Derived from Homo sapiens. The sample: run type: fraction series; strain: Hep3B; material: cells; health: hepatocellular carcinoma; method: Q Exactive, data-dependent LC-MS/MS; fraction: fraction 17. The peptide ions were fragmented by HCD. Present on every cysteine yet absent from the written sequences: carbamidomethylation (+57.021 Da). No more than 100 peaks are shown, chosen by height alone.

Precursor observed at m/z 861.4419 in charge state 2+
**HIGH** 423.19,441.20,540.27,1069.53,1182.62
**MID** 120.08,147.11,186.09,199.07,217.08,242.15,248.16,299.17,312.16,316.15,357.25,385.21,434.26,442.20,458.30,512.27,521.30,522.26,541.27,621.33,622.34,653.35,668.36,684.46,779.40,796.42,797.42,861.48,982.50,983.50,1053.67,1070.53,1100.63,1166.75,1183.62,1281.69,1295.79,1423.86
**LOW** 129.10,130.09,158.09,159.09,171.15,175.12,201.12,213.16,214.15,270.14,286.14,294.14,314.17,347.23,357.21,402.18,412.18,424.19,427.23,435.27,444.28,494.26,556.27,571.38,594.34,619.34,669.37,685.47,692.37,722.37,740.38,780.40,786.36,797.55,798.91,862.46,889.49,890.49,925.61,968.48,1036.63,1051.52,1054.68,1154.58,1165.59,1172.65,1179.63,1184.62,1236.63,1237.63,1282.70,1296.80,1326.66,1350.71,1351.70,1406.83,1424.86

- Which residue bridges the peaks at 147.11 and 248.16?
  It works out to 101.05, which fits threonine (T) (residue mass 101.05).

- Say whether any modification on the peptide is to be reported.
  Yes, the peptide bears cyclisation to pyroglutamate on the N-terminus.

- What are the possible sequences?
  (-17.03)-QLSEVLSWQFSSVTK
ID confidence: 99%

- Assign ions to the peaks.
  120.08 = immonium F | 129.10 = y1-H2O | 130.09 = y1-NH3 | 147.11 = y1 | 159.09 = immonium W | 199.07 = internal SE-H2O | 201.12 = internal LS | 213.16 = internal VL | 217.08 = internal SE | 248.16 = y2 | 294.14 = b3-H2O | 312.16 = b3 | 316.15 = internal SEV | 347.23 = y3 | 402.18 = internal SWQ | 423.19 = b4-H2O | 424.19 = b4-H2O M+1 | 434.26 = y4 | 441.20 = b4 | 442.20 = b4 M+1 | 512.27 = a5 | 521.30 = y5 | 522.26 = b5-H2O | 540.27 = b5 | 541.27 = b5 M+1 | 653.35 = b6 | 668.36 = y6 | 722.37 = b7-H2O | 740.38 = b7 | 779.40 = y7-NH3 | 780.40 = y7-NH3 M+1 | 796.42 = y7 | 797.42 = y7 M+1 | 982.50 = y8 | 983.50 = y8 M+1 | 1051.52 = y9-H2O | 1069.53 = y9 | 1070.53 = y9 M+1 | 1165.59 = y10-NH3 | 1182.62 = y10 | 1183.62 = y10 M+1 | 1184.62 = y10 M+2 | 1281.69 = y11 | 1282.70 = y11 M+1

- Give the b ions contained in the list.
  b3, b4, b5, b6 and b7.

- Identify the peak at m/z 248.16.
  The ion y2 accounts for m/z 248.16: the last 2 residues (TK), charge 1+.

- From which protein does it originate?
  Signal transducer and activator of transcription 1-alpha/beta (STAT1, P42224), residues 497 to 511.